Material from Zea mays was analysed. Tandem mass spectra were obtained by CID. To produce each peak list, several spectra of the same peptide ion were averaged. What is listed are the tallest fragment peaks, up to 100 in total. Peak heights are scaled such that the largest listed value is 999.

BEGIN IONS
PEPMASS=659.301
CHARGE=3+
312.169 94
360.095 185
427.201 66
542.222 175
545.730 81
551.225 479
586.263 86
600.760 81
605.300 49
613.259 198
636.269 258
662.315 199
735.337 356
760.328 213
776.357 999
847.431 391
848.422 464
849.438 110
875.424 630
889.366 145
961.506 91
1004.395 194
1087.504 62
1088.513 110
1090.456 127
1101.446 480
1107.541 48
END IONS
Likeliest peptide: SRPYTGNVPDEFADDHR
Probability correct: 99%
PTMs: none; Chemical formula: C84H122N26O30; Monoisotopic mass: 1974.8820 Da; Matched intensity: 70%; Residues whose order the peaks leave open: S1-T5, H16-R17
What each peak is:
- 312.169: y(2) +HR
- 427.201: y(3) +D
- 542.222: y(4) +D
- 613.259: y(5) +A
- 760.328: y(6) +F
- 889.366: y(7) +E
- 1004.395: y(8) +D
- 1101.446: y(9) +P
- 551.225: y(9) 2+
- 600.760: y(10) 2+ +V
- 605.300: b(5)
- 662.315: b(6) +G
- 776.357: b(7) +N
- 875.424: b(8) +V
- 1087.504: b(10) +PD
- 847.431: a(8)